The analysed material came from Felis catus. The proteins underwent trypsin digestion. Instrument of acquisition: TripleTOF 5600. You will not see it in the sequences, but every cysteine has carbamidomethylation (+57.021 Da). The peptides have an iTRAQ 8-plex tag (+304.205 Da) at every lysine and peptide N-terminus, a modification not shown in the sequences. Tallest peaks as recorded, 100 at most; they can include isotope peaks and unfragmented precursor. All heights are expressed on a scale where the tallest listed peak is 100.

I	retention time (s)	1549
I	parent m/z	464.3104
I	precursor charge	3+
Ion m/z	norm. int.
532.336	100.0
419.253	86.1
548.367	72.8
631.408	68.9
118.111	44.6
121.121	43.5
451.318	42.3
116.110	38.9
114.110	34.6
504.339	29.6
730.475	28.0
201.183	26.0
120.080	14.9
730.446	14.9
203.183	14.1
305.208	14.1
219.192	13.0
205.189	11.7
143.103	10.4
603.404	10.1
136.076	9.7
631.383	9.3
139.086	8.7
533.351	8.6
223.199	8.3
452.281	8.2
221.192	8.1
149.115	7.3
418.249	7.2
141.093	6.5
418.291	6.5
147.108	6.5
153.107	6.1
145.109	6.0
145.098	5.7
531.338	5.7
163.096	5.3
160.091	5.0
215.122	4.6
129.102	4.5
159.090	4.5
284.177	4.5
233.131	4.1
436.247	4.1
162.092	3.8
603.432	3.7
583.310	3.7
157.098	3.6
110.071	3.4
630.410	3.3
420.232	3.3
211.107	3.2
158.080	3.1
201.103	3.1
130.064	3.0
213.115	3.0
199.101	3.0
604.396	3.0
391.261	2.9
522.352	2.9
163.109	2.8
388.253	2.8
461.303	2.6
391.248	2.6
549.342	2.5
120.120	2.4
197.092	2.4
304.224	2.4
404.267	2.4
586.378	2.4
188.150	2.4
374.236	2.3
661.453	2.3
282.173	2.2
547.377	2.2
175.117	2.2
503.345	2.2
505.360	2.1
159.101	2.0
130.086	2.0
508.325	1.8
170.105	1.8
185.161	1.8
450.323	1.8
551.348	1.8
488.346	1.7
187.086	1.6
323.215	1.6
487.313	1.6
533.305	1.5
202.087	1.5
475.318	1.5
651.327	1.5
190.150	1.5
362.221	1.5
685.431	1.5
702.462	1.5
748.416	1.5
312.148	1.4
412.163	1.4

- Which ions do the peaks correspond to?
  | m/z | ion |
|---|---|
| 114.110 | reporter ion |
| 116.110 | reporter ion |
| 118.111 | reporter ion |
| 120.120 | reporter ion |
| 121.121 | reporter ion |
| 391.261 | a1 |
| 419.253 | b1 |
| 451.318 | y1 |
| 504.339 | a2 |
| 531.338 | y2-NH3 |
| 532.336 | b2 |
| 548.367 | y2 |
| 603.404 | a3 |
| 631.408 | b3 |
| 661.453 | y3 |
| 730.475 | b4 |

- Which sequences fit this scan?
  NLVVIPK
Confidence: very likely

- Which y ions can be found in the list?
  y1, y2 and y3.

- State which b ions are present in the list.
  b1, b2, b3 and b4.